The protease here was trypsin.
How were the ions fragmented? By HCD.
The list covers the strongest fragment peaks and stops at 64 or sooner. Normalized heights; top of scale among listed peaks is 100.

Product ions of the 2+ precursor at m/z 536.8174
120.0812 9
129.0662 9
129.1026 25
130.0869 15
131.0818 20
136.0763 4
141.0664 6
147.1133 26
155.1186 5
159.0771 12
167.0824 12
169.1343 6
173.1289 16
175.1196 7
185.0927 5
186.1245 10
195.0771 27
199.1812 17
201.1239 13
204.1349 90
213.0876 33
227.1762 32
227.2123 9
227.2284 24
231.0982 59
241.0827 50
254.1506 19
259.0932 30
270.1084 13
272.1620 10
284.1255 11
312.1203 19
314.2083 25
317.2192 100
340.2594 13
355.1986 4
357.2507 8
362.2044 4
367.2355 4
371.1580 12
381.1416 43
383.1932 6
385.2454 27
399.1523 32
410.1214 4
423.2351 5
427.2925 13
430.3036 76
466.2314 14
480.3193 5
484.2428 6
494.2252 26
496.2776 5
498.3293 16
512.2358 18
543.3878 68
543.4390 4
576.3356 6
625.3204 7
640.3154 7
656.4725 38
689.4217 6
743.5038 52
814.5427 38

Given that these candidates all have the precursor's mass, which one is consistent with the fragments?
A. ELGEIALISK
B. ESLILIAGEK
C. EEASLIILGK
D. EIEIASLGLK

Chosen: C (EEASLIILGK).

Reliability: 0.99
Annotated peaks:
- y1-H2O, 129.1026
- y1-NH3, 130.0869
- int AS-CO, 131.0818
- int AS-H2O, 141.0664
- y1, 147.1133
- int AS, 159.0771
- int SL-CO, 173.1289
- y2-H2O, 186.1245
- int LI-CO, 199.1812
- int SL, 201.1239
- y2, 204.1349
- int LI, 227.1762
- a2, 231.0982
- b2-H2O, 241.0827
- int ASL-H2O, 254.1506
- b2, 259.0932
- int ASL, 272.1620
- b3-H2O, 312.1203
- int SLI, 314.2083
- y3, 317.2192
- int LII, 340.2594
- int ASLI, 385.2454
- b4-H2O, 399.1523
- int SLII, 427.2925
- y4, 430.3036
- b5-H2O, 512.2358
- y5, 543.3878
- b6-H2O, 625.3204
- y6, 656.4725
- y7, 743.5038
- y8, 814.5427